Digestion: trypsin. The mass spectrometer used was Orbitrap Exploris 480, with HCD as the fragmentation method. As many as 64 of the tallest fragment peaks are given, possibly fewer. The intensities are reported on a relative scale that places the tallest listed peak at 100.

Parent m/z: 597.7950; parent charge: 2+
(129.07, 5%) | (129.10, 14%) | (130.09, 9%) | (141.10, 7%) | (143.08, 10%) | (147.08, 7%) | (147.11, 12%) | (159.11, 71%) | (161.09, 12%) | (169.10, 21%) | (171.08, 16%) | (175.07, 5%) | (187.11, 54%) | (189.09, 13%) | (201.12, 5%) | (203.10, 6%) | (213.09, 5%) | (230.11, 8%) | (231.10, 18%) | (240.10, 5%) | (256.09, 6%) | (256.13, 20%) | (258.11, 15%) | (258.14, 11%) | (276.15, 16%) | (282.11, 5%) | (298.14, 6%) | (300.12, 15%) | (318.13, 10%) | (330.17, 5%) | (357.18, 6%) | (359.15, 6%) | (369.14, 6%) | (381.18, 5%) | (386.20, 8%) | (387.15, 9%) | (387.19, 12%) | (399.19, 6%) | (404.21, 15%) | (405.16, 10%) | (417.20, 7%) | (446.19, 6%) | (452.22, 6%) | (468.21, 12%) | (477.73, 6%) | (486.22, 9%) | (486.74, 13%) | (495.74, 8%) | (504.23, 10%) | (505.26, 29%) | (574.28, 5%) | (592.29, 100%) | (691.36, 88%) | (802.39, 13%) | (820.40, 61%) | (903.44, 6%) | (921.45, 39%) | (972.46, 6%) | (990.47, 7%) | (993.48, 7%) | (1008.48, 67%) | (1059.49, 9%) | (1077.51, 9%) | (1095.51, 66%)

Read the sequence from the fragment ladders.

Precursor at m/z 597.7950 and 2+, hence neutral mass 1193.575 Da.

y series read C-terminus first; origin at water plus a proton (19.018):
y1 147.11: +128.09 = K
y2 276.15: +129.04 = E
y3 404.21: +128.06 = Q
y4 505.26: +101.05 = T
y5 592.29: +87.03 = S
y6 691.36: +99.07 = V
y7 820.40: +129.04 = E
y8 921.45: +101.05 = T
y9 1008.48: +87.03 = S
y10 1095.51: +87.03 = S
What remains between the final y ion and the whole peptide (MH+)? 99.07 = V

The b ladder begins at 1.007 (a proton) and is read from the N-terminus:
b2 187.11: +186.10 = a gap, perhaps S + V
b ion 504.23: +317.12 = a gap, perhaps M + W

We match the spectrum to VSSTEVSTQEK, calculated mass 1193.578 Da.

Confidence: secure, 99%
Peak identities: 592.29 -> y5; 691.36 -> y6; 159.11 -> a2; 1008.48 -> y9; 1095.51 -> y10; 820.40 -> y7; 187.11 -> b2; 921.45 -> y8; 505.26 -> y4; 169.10 -> b2-H2O; 256.13 -> b3-H2O; 231.10 -> int(TE); 276.15 -> y2; 171.08 -> int(ST-H2O); 258.11 -> int(QE); 300.12 -> int(STE-H2O); 404.21 -> y3; 129.10 -> y1-H2O; 189.09 -> int(ST); 802.39 -> y7-H2O; 387.19 -> y3-NH3; 147.11 -> y1; 161.09 -> int(ST-CO); 258.14 -> y2-H2O; 504.23 -> b5; 318.13 -> int(STE); 405.16 -> int(SSTE); 1077.51 -> y10-H2O; 486.22 -> b5-H2O; 130.09 -> y1-NH3; 386.20 -> y3-H2O; 230.11 -> int(TQ); 495.74 -> y9-H2O²⁺; 417.20 -> int(STEV); 147.08 -> int(SS-CO); 990.47 -> y9-H2O; 446.19 -> int(STQE); 903.44 -> y8-H2O; 452.22 -> y8-H2O²⁺; 359.15 -> int(TQE); 203.10 -> int(TE-CO); 357.18 -> b4-H2O; 213.09 -> int(TE-H2O); 330.17 -> int(TEV); 240.10 -> int(QE-H2O); 175.07 -> int(SS); 574.28 -> y5-H2O